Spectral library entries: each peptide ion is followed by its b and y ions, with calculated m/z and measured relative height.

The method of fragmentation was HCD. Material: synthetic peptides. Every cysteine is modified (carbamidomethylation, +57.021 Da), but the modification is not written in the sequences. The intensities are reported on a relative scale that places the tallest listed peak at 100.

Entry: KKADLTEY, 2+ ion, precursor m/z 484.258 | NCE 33
182.081 = 100.0 [y_1]
257.197 = 9.0 [b_2]
311.124 = 3.0 [y_2]
328.234 = 4.0 [b_3]
329.200 = 4.0 [b_6(2+)]
393.721 = 5.0 [b_7(2+)]
412.171 = 2.0 [y_3]
443.261 = 12.0 [b_4]
556.345 = 19.0 [b_5]
657.393 = 31.0 [b_6]
786.436 = 35.0 [b_7]
839.415 = 3.0 [y_7]

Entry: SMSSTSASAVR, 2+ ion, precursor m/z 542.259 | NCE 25
175.119 = 2.0 [y_1]
219.080 = 35.0 [b_2]
274.187 = 2.0 [y_2]
306.112 = 14.0 [b_3]
345.224 = 2.0 [y_3]
346.190 = 1.0 [y_7(2+)]
393.144 = 2.0 [b_4]
432.257 = 10.0 [y_4]
433.222 = 4.0 [y_9(2+)]
494.192 = 2.0 [b_5]
498.743 = 2.0 [y_10(2+)]
503.294 = 14.0 [y_5]
590.326 = 29.0 [y_6]
691.373 = 27.0 [y_7]
778.405 = 27.0 [y_8]
865.437 = 100.0 [y_9]

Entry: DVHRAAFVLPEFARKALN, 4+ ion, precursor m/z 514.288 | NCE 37
133.061 = 62.0 [y_1]
215.103 = 7.6 [b_2]
246.145 = 7.6 [y_2]
254.635 = 22.8 [b_4(2+)]
290.154 = 25.3 [b_5(2+)]
325.672 = 44.3 [b_6(2+)]
349.198 = 6.3 [y_9(3+)]
352.162 = 5.1 [b_3]
399.206 = 49.4 [b_7(2+)]
410.245 = 12.7 [y_7(2+)]
445.277 = 2.5 [y_4]
448.741 = 31.6 [b_8(2+)]
474.767 = 6.3 [y_8(2+)]
505.283 = 12.7 [b_9(2+)]
508.263 = 7.6 [b_4]
523.293 = 100.0 [y_9(2+)]
568.330 = 2.5 [y_15(3+)]
579.300 = 5.1 [b_5]
579.835 = 16.5 [y_10(2+)]
601.378 = 2.5 [y_5]
614.016 = 6.3 [y_16(3+)]
618.330 = 2.5 [b_11(2+)]
629.369 = 2.5 [y_11(2+)]
650.337 = 26.6 [b_6]
672.415 = 8.9 [y_6]
797.405 = 43.0 [b_7]
819.484 = 25.3 [y_7]
869.481 = 6.3 [b_15(2+)]
896.474 = 27.9 [b_8]
948.526 = 15.2 [y_8]
1009.558 = 7.6 [b_9]
1045.579 = 34.2 [y_9]
1158.663 = 2.5 [y_10]

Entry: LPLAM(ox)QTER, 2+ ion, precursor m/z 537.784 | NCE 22
175.119 = 3.0 [y_1]
211.144 = 12.0 [b_2]
324.228 = 6.0 [b_3]
395.265 = 4.0 [b_4]
405.209 = 2.0 [y_3]
432.716 = 9.0 [y_7(2+)]
481.242 = 100.0 [y_8(2+)]
533.268 = 3.0 [y_4]
542.301 = 2.0 [b_5]
680.303 = 6.0 [y_5]
751.340 = 13.0 [y_6]
864.424 = 15.0 [y_7]
900.450 = 2.0 [b_8]
961.477 = 4.0 [y_8]

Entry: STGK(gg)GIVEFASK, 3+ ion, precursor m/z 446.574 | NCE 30
147.113 = 19.0 [y_1]
189.087 = 33.0 [b_2]
226.629 = 3.0 [y_4(2+)]
234.145 = 53.0 [y_2]
244.627 = 1.0 [b_4(2+)]
305.182 = 41.0 [y_3]
329.680 = 3.0 [b_6(2+)]
340.684 = 10.0 [y_6(2+)]
452.250 = 80.0 [y_4]
488.246 = 7.0 [b_4]
545.268 = 10.0 [b_5]
546.806 = 10.0 [y_9(2+)]
575.317 = 7.0 [y_10(2+)]
581.293 = 100.0 [y_5]
625.841 = 2.0 [y_11(2+)]
658.352 = 34.0 [b_6]
680.361 = 78.0 [y_6]
757.420 = 5.0 [b_7]
793.445 = 6.0 [y_7]
850.467 = 34.0 [y_8]
886.463 = 2.0 [b_8]